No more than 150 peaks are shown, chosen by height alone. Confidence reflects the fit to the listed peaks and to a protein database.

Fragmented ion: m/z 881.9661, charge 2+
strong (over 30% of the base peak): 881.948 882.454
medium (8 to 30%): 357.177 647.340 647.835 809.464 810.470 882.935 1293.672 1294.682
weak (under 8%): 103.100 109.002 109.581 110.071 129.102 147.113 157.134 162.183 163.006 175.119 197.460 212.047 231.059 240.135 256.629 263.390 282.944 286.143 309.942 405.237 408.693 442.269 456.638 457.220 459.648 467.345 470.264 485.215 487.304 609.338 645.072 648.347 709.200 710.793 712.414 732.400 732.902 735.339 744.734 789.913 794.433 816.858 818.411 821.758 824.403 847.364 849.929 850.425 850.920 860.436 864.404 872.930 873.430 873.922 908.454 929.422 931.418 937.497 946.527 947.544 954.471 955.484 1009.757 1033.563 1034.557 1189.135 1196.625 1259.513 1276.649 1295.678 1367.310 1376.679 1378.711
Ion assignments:
175.119: y(1)+ +R
487.304: y(4)+ +PSK
712.414: y(6)+ +PQ
809.464: y(7)+ +P
946.527: y(8)+ +H
1033.563: y(9)+ +S
1196.625: y(10)+ +Y
1293.672: y(11)+ +P
647.340: y(11)++
732.400: y(13)++ +GL
789.913: y(14)++ +D
357.177: b(4)+
470.264: b(5)+ +L
954.471: b(9)+
1276.649: b(12)+ +PPQ
157.134: a(2)+
442.269: a(5)+
286.143: int. IDG
485.215: int. PYSH
110.071: Imm-H
732.902: y(13)++ iso1
810.470: y(7)+ iso1
1294.682: y(11)+ iso1
1295.678: y(11)+ iso2
Candidate: AIDGLPYSHPPQPSKR
Match confidence: 99%
Also possible: none
PTMs: none | Calculated mass: 1761.9162 Da | Error: +0.8 ppm | Measured neutral mass: 1761.918 Da | Stretches of unproven order: A1-I2, P11-Q12, P13-K15

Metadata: Recorded for this sample: run type: standard. Fragmentation used: HCD. Origin: chemical peptide synthesis.